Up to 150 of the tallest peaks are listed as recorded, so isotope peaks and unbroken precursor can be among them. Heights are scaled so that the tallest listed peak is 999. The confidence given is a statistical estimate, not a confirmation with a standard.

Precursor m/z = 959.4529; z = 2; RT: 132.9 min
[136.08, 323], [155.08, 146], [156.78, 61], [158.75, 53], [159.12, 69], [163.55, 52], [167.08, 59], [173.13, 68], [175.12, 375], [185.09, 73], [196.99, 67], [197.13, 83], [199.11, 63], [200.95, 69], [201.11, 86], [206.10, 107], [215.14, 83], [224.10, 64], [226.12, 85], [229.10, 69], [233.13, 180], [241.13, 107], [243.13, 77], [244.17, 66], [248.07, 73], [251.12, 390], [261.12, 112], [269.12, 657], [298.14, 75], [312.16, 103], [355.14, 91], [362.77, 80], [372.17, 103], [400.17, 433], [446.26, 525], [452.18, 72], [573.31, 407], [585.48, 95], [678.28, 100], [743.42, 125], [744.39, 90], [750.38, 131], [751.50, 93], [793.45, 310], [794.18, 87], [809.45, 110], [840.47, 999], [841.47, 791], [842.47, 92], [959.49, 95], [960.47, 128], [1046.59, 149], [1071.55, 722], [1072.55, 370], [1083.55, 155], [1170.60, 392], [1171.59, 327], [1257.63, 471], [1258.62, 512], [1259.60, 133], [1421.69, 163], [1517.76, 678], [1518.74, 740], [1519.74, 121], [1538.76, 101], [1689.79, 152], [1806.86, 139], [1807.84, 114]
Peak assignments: 136.08 immonium Y | 175.12 y1 | 201.11 a2 | 229.10 b2 | 269.12 PGN internal | 372.17 a4 | 400.17 b4 | 573.31 y5 | 678.28 PYSSNE internal | 743.42 y7 | 750.38 y14-H2O²⁺ | 840.47 y8 | 841.47 y8 iso1 | 842.47 y8 iso2 | 1083.55 y10 | 1170.60 y11 | 1171.59 y11 iso1 | 1257.63 y12 | 1517.76 y14
Candidates, best first: {"MPGNPYSSNEPGIGPLMR as its M+1 isotope": "fairly confident, 90%"}
Share of listed intensity explained: 47%
Bond coverage: 9 of 17
From protein: E3 ubiquitin-protein ligase UBR4 (UBR4, Q5T4S7)
Organism: Homo sapiens
Observed mass: 1916.891 Da (M+1 peak)
Residues whose order the peaks leave open: M1-P2, G3-N4, P5-Y6, N9-E10, G12-I13, G14-M17

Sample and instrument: Species of origin: Homo sapiens. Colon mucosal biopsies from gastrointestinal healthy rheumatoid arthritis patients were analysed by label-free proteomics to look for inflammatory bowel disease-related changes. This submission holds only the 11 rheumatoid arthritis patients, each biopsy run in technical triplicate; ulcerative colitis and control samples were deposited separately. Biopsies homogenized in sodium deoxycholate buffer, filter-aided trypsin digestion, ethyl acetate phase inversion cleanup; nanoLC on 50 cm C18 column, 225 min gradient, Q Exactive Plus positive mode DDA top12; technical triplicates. The digesting enzyme was trypsin. Fragmentation method: HCD.